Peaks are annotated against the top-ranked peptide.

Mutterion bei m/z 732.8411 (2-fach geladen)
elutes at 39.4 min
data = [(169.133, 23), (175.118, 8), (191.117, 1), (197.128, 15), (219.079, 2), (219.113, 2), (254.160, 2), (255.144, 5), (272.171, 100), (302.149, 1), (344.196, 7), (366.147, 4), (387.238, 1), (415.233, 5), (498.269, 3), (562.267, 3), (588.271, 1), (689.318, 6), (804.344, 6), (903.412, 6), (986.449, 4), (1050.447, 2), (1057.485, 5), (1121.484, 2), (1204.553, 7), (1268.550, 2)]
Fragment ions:
m/z 175.118: y1 +R
m/z 272.171: y2 +P
m/z 588.271: y5 +NSD
m/z 689.318: y6 +T
m/z 804.344: y7 +D
m/z 903.412: y8 +V
m/z 1050.447: y9 +M(ox)
m/z 1121.484: y10 +A
m/z 1268.550: y11 +F
m/z 197.128: b2 +PV
m/z 344.196: b3 +F
m/z 415.233: b4 +A
m/z 562.267: b5 +M(ox)
m/z 254.160: y2-18
m/z 255.144: y2-17
m/z 986.449: y9-64
m/z 1057.485: y10-64
m/z 1204.553: y11-64
m/z 498.269: b5-64
m/z 169.133: a2
m/z 387.238: a4
m/z 191.117: internal FA-28
m/z 219.079: internal AM(ox)
m/z 219.113: internal FA
m/z 366.147: internal FAM(ox)
Proposed sequence: PVFAM(ox)VDTNSDPR - firm
Theoretical neutral mass: 1463.6715 Da
Precursor error: -2.6 ppm
Backbone bonds with an ion: 9 of 12
Source protein: Small ribosomal subunit protein uS2 (rpsB, A5FJG9)
Protein positions: 183-195
Order not shown by the fragments: P1-V2, N9-D11

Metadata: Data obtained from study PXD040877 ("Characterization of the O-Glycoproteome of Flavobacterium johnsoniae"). Source organism: Flavobacterium johnsoniae UW101. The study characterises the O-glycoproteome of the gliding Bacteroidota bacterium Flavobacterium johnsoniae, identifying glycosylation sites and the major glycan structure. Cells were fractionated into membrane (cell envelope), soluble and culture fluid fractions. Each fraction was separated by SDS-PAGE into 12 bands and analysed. Protease for the digest: trypsin. Note that the instrument was Orbitrap Fusion Lumos.